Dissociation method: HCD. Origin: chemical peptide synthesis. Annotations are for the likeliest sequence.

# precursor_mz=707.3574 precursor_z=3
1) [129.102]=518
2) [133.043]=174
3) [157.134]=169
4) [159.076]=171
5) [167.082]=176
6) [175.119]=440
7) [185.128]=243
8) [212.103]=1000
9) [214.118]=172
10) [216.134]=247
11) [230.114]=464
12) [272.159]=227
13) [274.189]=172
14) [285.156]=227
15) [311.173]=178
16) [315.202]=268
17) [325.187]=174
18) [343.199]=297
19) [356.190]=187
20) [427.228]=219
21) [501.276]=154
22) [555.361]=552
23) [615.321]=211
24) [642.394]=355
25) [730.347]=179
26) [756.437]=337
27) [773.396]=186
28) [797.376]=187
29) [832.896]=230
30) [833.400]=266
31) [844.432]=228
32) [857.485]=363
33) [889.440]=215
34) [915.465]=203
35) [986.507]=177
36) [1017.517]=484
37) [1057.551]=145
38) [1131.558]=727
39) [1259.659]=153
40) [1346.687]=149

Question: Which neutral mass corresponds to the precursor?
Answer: It comes to 2119.050 Da, via (m/z − 1.00728) × 3.

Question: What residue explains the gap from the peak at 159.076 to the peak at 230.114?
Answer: The peaks are 71.038 apart, matching alanine (A) with residue mass 71.037.

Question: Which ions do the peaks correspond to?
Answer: 175.119 = y1 +R, 274.189 = y2 +V, 555.361 = y5 +PAI, 642.394 = y6 +S, 756.437 = y7 +N, 857.485 = y8 +T, 1017.517 = y9 +C[+57.0215], 1131.558 = y10 +N, 1259.659 = y11 +K, 1346.687 = y12 +S, 797.376 = y14^2 +SC[+57.0215], 832.896 = y15^2 +A, 889.440 = y16^2 +L, 159.076 = b2 +AS, 230.114 = b3 +A, 343.199 = b4 +L, 212.103 = b3-H2O, 325.187 = b4-H2O, 315.202 = a4, 157.134 = internal AL-CO, 185.128 = internal AL, 216.134 = internal SK, 272.159 = internal SAL, 133.043 = imm C(cam), 833.400 = y15^2 isotope

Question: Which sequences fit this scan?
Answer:
#1 ASALLASC[+57.0215]SKNC[+57.0215]TNSPAIVR	0.99

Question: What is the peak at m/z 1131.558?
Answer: The ion at m/z 1131.558 is y10, corresponding to the last 10 residues (NCTNSPAIVR), charge 1+.

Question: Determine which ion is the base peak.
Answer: Ion: b3-H2O. m/z: 212.103. Corresponds to the first 3 residues (ASA), charge 1+ after loss of water.

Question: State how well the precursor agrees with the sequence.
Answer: m/z (calc) = 707.3577; error = -0.5 ppm.

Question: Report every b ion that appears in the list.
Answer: b2, b3 and b4.